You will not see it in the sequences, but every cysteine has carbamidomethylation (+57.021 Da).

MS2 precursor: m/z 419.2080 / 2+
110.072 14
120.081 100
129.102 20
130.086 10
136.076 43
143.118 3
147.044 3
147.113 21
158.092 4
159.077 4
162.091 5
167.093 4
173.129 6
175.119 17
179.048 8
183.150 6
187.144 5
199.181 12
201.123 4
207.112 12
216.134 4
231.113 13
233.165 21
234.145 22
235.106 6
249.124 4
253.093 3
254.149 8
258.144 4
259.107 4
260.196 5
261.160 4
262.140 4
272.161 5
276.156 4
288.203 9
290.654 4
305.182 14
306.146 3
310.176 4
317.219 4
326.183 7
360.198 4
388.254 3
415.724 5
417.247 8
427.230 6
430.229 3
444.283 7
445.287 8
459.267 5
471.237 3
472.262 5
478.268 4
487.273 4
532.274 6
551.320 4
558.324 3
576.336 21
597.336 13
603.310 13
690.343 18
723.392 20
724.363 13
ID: FSADELR (99%)
Mods: none; Molecular formula: C36H56N10O13; Calculated mass: 836.4028 Da; Share of listed intensity explained: 31%; Protein match: Importin subunit alpha (SRP1, Q02821); Position in protein: 27-33; Protein's organism: Saccharomyces cerevisiae; Observed mass: 836.401 Da; Residues whose order the peaks leave open: none
Fragment ions:
  175.12 y1 +R
  288.20 y2 +L
  417.25 y3 +E
  532.27 y4 +D
  603.31 y5 +A
  690.34 y6 +S
  235.11 b2 +FS
  306.15 b3 +A
  158.09 y1-NH3
  207.11 a2
  120.08 imm(F)

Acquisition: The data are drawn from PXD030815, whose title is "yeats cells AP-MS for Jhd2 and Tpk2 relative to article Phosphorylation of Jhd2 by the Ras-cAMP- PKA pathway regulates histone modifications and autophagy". Sample: Saccharomyces cerevisiae. Experimental condition: material: affinity-purified protein complexes from cell lysate; medium: YPD rich medium; time: grown to OD600 1.0; extract: anti-FLAG or IgG bead affinity purification, on-bead trypsin digest. Digestion of the proteins employed trypsin. Instrument and fragmentation method: Q Exactive HF, HCD.